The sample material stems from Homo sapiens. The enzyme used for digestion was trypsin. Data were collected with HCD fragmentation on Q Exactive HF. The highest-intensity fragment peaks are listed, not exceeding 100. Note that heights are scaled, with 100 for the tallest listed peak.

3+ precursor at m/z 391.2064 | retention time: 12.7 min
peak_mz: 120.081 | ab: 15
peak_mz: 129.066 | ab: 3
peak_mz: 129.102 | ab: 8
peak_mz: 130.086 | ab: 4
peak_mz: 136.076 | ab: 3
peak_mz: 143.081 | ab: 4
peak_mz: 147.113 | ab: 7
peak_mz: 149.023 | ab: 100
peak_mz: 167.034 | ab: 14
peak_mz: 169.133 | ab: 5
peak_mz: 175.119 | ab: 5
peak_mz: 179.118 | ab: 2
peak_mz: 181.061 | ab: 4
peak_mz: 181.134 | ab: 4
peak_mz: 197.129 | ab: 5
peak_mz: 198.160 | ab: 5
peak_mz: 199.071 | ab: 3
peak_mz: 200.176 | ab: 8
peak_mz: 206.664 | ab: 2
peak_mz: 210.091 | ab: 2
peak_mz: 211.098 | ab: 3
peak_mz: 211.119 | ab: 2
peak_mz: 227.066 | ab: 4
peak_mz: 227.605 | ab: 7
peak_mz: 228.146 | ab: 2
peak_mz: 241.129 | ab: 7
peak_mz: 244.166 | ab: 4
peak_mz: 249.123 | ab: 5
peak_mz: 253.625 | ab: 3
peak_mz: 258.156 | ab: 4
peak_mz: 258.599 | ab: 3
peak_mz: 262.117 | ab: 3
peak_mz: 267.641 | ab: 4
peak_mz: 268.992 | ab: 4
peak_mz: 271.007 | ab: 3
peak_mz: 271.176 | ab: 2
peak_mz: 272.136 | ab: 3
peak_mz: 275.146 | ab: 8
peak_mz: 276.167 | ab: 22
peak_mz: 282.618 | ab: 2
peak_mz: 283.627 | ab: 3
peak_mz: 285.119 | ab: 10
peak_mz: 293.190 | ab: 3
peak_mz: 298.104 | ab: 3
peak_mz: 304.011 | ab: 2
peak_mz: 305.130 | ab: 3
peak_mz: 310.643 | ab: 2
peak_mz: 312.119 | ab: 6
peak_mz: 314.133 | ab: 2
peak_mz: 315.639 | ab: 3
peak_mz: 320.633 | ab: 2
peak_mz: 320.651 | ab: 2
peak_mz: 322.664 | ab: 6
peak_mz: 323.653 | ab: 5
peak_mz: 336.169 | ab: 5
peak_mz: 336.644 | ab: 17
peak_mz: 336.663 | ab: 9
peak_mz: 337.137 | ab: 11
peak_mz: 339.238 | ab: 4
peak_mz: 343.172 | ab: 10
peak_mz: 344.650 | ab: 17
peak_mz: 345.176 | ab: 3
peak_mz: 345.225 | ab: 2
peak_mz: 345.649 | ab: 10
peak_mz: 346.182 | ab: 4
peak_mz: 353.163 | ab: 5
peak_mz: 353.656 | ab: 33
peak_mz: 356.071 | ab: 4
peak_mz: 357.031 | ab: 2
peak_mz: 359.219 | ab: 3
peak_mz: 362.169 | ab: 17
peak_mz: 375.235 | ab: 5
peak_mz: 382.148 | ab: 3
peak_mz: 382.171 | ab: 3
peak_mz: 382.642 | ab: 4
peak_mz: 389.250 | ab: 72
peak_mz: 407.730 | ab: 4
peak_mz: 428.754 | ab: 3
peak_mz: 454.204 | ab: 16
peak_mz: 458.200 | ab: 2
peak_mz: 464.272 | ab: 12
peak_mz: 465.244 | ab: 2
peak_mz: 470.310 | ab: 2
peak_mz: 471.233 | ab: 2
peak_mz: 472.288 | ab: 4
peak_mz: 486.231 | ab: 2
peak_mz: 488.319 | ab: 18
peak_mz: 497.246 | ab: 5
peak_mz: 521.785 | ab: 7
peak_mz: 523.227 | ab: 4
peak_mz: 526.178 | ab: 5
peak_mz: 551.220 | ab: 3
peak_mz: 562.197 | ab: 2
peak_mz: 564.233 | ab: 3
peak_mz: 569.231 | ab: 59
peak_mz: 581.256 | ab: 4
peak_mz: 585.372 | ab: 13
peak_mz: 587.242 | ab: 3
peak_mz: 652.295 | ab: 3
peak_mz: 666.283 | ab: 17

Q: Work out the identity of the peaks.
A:
| m/z | ion |
|---|---|
| 389.250 | y(3) +TRL |
| 488.319 | y(4) +V |
| 585.372 | y(5) +P |
| 293.190 | y(5)²⁺ |
| 428.754 | y(7)²⁺ +RD |
| 464.272 | y(8)²⁺ +A |
| 521.785 | y(9)²⁺ +D |
| 587.242 | b(5) |
| 271.176 | y(2)-NH3 |
| 470.310 | y(4)-H2O |
| 227.066 | b(2)-H2O |
| 298.104 | b(3)-H2O |
| 454.204 | b(4)-H2O |
| 227.605 | b(4)-H2O²⁺ |
| 569.231 | b(5)-H2O |
| 285.119 | b(5)-H2O²⁺ |
| 666.283 | b(6)-H2O |
| 343.172 | internal DAR |
| 458.200 | internal DARD |

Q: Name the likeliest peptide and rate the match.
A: EDARDPVTRL (prob. 0.99)

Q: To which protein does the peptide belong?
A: KH domain-containing protein 3 (KHDC3L, Q587J8), residues 208 to 217.

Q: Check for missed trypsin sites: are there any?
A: 2, after R4 and R9.